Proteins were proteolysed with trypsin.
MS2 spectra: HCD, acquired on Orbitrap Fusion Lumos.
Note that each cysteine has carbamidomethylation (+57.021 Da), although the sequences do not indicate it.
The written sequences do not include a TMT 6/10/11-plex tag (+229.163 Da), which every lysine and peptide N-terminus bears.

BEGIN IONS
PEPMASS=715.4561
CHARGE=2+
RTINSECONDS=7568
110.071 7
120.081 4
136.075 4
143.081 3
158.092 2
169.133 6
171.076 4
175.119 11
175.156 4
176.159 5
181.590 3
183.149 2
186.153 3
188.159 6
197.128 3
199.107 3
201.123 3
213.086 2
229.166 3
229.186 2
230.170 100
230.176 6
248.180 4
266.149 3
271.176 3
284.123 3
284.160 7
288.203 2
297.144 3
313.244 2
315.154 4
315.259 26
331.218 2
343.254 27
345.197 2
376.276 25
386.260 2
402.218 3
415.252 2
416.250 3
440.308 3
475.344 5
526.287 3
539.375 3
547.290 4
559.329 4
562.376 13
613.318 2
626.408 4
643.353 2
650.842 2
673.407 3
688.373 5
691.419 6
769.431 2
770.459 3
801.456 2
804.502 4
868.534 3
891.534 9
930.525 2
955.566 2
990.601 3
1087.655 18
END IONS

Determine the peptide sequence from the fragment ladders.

At charge 2+, a precursor m/z of 715.4561 gives a neutral mass of 1428.898 Da.

The y series goes from the C-terminus, and its starting value is water plus a proton (19.018):
y1 376.276: +357.258 = K(+229.16)
y2 475.344: +99.068 = V
y3 562.376: +87.032 = S
y4 691.419: +129.043 = E
y5 804.502: +113.083 = L/I
y6 891.534: +87.032 = S
y7 990.601: +99.067 = V
y8 1087.655: +97.054 = P
Difference between MH+ and the last y ion: 342.25 = L/I with the terminal +229.16

The b series is read from the N-terminus and starts from a proton (1.007):
b1 343.254: +342.247 = L/I with the terminal +229.16
b2 440.308: +97.054 = P
b3 539.375: +99.067 = V
b4 626.408: +87.033 = S
b6 868.534: +242.126 = maybe E + L/I; order not shown
b7 955.566: +87.032 = S
Delta mass, final b ion to full peptide (MH+ minus water): 456.33 = maybe K(+229.16) + V; order not shown

Result: LPVSLESVK, 1428.896 Da (calculated). The masses do not tell L from I, so that choice is not read from the ladders.

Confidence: secure, 99%
Fragment assignments: 230.17 tag ion, 266.15 int. PVS-H2O, 284.16 int. PVS, 315.26 a1, 343.25 b1, 376.28 y1, 440.31 b2, 475.34 y2, 526.29 int. PVSLE, 539.38 b3, 562.38 y3, 613.32 int. PVSLES, 626.41 b4, 673.41 y4-H2O, 691.42 y4, 804.50 y5, 868.53 b6, 891.53 y6, 955.57 b7, 990.60 y7, 1087.66 y8